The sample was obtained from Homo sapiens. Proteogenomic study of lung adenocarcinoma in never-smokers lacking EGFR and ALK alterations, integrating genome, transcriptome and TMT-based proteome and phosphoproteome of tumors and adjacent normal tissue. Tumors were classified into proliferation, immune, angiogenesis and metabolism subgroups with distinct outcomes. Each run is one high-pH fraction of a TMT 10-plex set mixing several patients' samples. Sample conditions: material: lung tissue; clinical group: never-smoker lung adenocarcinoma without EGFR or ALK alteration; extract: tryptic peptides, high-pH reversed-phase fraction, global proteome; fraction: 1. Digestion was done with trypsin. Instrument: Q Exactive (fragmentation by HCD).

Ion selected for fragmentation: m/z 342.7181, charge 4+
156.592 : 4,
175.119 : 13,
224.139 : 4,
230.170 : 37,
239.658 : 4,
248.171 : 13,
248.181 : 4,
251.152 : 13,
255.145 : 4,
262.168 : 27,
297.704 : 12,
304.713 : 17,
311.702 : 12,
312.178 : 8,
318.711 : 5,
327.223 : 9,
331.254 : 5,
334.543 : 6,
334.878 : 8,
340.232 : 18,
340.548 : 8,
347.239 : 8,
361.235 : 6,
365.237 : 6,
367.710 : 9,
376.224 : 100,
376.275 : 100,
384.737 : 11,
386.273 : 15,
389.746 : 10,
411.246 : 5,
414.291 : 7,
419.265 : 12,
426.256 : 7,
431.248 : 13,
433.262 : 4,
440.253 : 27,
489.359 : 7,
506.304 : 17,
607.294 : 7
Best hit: [+229.1629]-RHIDQLK[+229.1629]
Posterior probability: 99%
Other possibilities: none close
Chemical formula: C55[13C]8H108N16[15N]2O15 | Mass error: -1.3 ppm | Taxon: Homo sapiens | Order not shown by the fragments: none
Assigned peaks:
230.170 → intact tag
251.152 → b4+++
262.168 → b2++
318.711 → b3++
367.710 → b4-NH3++
376.224 → b4++
376.275 → y1
386.273 → b1
431.248 → b5-H2O++
440.253 → b5++
489.359 → y2
506.304 → b2-NH3